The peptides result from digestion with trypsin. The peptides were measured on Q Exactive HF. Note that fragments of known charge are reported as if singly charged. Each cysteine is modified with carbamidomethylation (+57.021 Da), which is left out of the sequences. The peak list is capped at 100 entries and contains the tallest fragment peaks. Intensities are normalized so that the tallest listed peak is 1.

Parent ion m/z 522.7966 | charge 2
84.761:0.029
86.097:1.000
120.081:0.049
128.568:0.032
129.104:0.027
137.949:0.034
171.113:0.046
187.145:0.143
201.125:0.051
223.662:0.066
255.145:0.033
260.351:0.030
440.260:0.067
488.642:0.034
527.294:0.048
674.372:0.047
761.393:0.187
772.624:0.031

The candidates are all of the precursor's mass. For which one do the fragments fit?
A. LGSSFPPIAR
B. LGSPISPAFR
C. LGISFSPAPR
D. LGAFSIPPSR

(C)

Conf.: confident, 99%
Peak annotations: {"y4+": 440.260, "y5+": 527.294, "y7+": 761.393, "b2+": 171.113, "y2-NH3+": 255.145, "IS internal": 201.125, "imm(L/I)": 86.097, "imm(F)": 120.081}